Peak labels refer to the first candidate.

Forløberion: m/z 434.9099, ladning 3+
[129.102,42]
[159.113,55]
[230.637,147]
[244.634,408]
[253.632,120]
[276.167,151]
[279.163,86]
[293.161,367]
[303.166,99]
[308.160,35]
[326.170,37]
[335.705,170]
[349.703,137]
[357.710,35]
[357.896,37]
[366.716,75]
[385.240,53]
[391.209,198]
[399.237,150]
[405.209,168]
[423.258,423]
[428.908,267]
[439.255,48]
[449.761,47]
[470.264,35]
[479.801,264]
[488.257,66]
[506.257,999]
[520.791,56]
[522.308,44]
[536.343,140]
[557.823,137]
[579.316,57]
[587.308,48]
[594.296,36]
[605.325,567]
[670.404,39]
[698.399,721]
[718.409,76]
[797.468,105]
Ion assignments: 276.167 y_2, 405.209 y_3, 506.257 y_4, 253.632 y_4(2+), 605.325 y_5, 303.166 y_5(2+), 718.409 y_6, 391.209 b_3, 488.257 b_4, 244.634 b_4(2+), 293.161 b_5(2+), 698.399 b_6, 349.703 b_6(2+), 797.468 b_7, 399.237 b_7(2+), 449.761 b_8(2+), 670.404 a_6, 428.908 precursor-H2O(3+)
First choice: SRFPPLVTETR
Confidence in the match: high, 99%
Modifications: none | Formula: C58H95N17O17 | Calculated monoisotopic mass: 1301.7092 Da | Explained intensity: 69%

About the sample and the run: How were the ions fragmented? By HCD. The sample consists of synthetic peptides.